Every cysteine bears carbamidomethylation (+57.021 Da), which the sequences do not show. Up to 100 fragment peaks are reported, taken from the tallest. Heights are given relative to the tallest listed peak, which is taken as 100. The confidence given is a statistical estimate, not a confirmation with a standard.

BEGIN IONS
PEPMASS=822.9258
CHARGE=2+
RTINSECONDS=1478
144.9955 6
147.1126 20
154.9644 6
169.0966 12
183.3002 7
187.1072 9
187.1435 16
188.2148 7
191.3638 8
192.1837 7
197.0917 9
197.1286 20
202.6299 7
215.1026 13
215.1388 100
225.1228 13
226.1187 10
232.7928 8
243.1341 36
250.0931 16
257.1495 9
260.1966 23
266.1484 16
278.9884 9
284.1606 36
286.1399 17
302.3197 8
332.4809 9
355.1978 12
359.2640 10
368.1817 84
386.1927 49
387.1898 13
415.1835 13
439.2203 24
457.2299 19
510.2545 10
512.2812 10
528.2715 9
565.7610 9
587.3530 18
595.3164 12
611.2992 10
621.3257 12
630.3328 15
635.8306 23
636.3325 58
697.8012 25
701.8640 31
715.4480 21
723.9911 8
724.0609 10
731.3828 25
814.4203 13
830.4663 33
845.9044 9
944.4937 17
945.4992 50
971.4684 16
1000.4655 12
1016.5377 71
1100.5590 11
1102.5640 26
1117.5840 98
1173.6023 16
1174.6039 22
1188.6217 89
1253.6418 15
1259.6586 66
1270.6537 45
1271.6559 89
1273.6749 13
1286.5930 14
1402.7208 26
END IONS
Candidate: EIE[Methyl]AATADDKNNVLK
Confidence in the match: 0.90
Modified residues: methylation on E3; Formula: C69H117N19O27; Calculated mass: 1643.8366 Da; Explained intensity: 60%; Bonds covered: 12 of 14; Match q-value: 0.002; Stretches of unproven order: E1-I2
Matched peaks: 147.1126 (y1), 187.1072 (int. E[Methyl]A-CO), 197.0917 (int. E[Methyl]A-H2O), 215.1026 (int. E[Methyl]A), 215.1388 (a2), 225.1228 (b2-H2O), 243.1341 (b2), 257.1495 (int. IE[Methyl]), 260.1966 (y2), 286.1399 (int. E[Methyl]AA), 359.2640 (y3), 368.1817 (b3-H2O), 386.1927 (b3), 387.1898 (int. E[Methyl]AAT), 439.2203 (b4-H2O), 457.2299 (b4), 510.2545 (b5-H2O), 528.2715 (b5), 587.3530 (y5), 611.2992 (b6-H2O), 621.3257 (y12-H2O^2+), 630.3328 (y12^2+), 701.8640 (y13^2+), 715.4480 (y6), 814.4203 (precursor-NH3^2+), 830.4663 (y7), 945.4992 (y8), 1016.5377 (y9), 1100.5590 (y10-NH3), 1117.5840 (y10), 1188.6217 (y11), 1259.6586 (y12), 1286.5930 (b12), 1402.7208 (y13)

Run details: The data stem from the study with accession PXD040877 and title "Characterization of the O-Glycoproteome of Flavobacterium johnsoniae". organism=Flavobacterium johnsoniae UW101. Conditions of this sample: strain: UW101; extract: SDS-PAGE gel bands, trypsin digest. The proteins underwent trypsin digestion. MS instrument: Orbitrap Fusion Lumos.